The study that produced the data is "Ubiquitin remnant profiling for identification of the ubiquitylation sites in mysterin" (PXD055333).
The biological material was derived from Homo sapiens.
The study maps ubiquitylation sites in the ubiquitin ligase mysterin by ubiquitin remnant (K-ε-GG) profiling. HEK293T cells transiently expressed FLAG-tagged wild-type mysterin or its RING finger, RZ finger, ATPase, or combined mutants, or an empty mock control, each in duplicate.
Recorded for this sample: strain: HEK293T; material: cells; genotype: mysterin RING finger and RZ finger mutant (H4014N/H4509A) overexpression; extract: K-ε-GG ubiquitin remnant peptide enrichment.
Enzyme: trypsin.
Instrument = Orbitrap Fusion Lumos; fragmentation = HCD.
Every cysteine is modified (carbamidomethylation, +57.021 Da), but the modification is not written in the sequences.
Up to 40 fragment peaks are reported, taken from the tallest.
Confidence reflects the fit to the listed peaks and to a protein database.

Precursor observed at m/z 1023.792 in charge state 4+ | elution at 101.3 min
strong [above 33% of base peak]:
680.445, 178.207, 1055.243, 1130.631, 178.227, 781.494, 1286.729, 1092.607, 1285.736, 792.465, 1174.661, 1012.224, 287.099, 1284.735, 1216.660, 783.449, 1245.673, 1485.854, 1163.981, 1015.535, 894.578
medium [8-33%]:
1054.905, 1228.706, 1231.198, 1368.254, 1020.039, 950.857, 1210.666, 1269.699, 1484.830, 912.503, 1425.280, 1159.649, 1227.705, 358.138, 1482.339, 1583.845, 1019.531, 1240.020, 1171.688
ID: DGNASGTTLLEALDCILPPTRPTDK(gg)PLRLPLQDVYK
ID confidence: weak, 50%
Lower-ranked matches: DGNASGTTLLEALDCILPPTRPTDKPLRLPLQDVYK(gg) (weak, 40%)
The fragments leave the site open.
Observed mass: 4091.139 Da
Matched peaks under the best match: y12^2 (792.465), y19^2 (1174.661), y19^3 (783.449), y20^2 (1231.198), y23^2 (1425.280), y26^3 (1054.905), y27^3 (1092.607), y29^3 (1163.981), y31^3 (1216.660), y32^3 (1245.673), b3 (287.099), b4 (358.138), y10-NH3 (1227.705), parent-NH3^4 (1019.531), y26^3 isotope (1055.243), y10-NH3 isotope (1228.706)